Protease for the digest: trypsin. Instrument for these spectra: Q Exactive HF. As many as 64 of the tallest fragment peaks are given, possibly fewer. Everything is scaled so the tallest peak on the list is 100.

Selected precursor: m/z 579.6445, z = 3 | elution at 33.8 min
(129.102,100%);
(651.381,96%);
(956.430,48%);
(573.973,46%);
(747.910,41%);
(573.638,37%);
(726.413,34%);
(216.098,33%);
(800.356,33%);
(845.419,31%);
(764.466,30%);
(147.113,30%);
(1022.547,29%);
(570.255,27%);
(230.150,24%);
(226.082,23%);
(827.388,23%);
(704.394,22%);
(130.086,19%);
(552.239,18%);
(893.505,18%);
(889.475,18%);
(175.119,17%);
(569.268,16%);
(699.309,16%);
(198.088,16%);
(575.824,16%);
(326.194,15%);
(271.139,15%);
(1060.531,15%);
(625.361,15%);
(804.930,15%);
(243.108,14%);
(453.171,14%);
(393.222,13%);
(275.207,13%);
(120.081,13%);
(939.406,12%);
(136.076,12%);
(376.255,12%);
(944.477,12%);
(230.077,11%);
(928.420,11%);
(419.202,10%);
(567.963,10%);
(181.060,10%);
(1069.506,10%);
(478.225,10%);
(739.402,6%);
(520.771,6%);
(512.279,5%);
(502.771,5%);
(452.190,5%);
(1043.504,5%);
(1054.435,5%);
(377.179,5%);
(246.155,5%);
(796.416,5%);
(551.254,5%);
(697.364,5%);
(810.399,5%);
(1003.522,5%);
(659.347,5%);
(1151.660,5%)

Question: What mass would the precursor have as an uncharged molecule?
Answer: 1735.912 Da [(m/z − 1.00728) × 3].

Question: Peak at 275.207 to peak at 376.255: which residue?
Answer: The gap is 101.048, which matches threonine (T), residue mass 101.048.

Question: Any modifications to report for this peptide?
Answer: No, there is none to report.

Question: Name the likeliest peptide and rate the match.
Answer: QNSGTVKEEIAGFTKK, probability 99%

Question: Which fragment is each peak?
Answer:
147.113 → y1
275.207 → y2
376.255 → y3
651.381 → y6
326.194 → y6++
764.466 → y7
893.505 → y8
1022.547 → y9
575.824 → y10++
625.361 → y11++
704.394 → y13++
747.910 → y14++
804.930 → y15++
243.108 → b2
129.102 → y1-H2O
130.086 → y1-NH3
502.771 → y9-H2O++
739.402 → y14-NH3++
796.416 → y15-NH3++
226.082 → b2-NH3
569.268 → b6-H2O
570.255 → b6-NH3
697.364 → b7-H2O
827.388 → b8-NH3
956.430 → b9-NH3
478.225 → b9-H2O++
1069.506 → b10-NH3
573.638 → parent-H2O+++
573.973 → parent-NH3+++
230.150 → int(TK)
377.179 → int(AGFT)
120.081 → imm. F

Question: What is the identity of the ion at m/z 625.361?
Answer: The m/z 625.361 peak is y11++, meaning the last 11 residues (VKEEIAGFTKK), charge 2+.